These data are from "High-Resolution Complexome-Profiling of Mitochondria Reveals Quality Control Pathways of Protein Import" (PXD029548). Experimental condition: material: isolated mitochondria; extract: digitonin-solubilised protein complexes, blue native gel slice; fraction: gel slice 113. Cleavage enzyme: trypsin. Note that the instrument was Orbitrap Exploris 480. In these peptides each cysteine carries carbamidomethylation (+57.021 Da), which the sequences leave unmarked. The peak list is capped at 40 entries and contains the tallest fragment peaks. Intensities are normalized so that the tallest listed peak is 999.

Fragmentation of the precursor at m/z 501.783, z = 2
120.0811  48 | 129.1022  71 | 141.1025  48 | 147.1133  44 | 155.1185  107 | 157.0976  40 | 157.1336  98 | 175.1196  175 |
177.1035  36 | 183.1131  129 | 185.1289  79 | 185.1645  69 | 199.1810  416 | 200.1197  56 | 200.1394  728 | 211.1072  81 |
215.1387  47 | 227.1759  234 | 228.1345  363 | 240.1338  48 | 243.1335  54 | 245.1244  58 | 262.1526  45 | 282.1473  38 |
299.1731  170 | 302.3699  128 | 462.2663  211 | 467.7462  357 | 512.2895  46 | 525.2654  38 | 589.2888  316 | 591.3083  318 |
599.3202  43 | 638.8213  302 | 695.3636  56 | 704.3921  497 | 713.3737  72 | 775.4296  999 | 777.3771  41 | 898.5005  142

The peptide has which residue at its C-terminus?
Arginine, i.e. R.

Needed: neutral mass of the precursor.
1001.551 Da, i.e. (m/z − 1.00728) × 2.

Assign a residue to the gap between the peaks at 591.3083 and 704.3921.
Spacing 113.0838 -> leucine or isoleucine (L/I), residue mass 113.0841.

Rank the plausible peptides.
  NLALESISR (prob. 0.99)

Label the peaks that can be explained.
y7 at 775.43 | a2 at 200.14 | y6 at 704.39 | b2 at 228.13 | y5 at 591.31 | y4 at 462.27 | y1 at 175.12 | b3 at 299.17 | int LA-CO at 157.13 | b2-NH3 at 211.11 | int LA at 185.13 | y2-NH3 at 245.12 | int LE at 243.13 | int LE-CO at 215.14 | y2 at 262.15 | b3-NH3 at 282.15